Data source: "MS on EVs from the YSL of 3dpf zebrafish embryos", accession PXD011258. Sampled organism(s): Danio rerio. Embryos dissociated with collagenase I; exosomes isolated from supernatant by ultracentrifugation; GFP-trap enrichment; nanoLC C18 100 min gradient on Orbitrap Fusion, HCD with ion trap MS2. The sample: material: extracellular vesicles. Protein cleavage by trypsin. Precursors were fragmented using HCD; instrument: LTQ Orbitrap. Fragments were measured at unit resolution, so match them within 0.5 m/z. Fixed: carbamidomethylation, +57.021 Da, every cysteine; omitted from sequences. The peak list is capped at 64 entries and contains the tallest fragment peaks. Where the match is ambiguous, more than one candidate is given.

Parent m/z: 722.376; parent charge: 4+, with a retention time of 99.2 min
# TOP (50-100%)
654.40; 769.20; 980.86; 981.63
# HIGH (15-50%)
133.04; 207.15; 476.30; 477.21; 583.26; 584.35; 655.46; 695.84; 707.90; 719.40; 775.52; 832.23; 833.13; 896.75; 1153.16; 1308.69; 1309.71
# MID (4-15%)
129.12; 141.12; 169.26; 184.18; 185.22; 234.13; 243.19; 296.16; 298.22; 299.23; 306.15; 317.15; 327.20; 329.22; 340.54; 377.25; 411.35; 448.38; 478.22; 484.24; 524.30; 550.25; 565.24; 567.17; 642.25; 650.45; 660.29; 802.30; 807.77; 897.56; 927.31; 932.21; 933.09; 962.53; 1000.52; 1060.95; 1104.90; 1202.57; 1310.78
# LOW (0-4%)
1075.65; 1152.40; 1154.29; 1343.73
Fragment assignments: 234.13 y2 +SK | 719.40 y7 | 550.25 y10²⁺ +HEI | 1308.69 y12 +PI | 775.52 y14²⁺ +LK | 832.23 y15²⁺ +L | 896.75 y16²⁺ +E | 932.21 y17²⁺ +A | 980.86 y18²⁺ +P | 654.40 y18³⁺ | 769.20 y21³⁺ +PSC | 1202.57 y22²⁺ +V | 207.15 b3²⁺ +H[Oxidation]CV | 484.24 b4 +A | 583.26 b5 +V | 340.54 b6²⁺ +P | 927.31 b8 +SC | 129.12 y1-H2O | 329.22 y3-H2O | 296.16 b2-H2O | 565.24 b5-H2O | 1075.65 b19-H2O²⁺ | 584.35 b5 isotope
Best candidate: H[Oxidation]CVAVPSCPAELLKPIHEITAEAISK
Confidence in the match: toss-up, 55%
Alternative assignments: something unlisted - toss-up, 45%
Observed mass: 2885.475 Da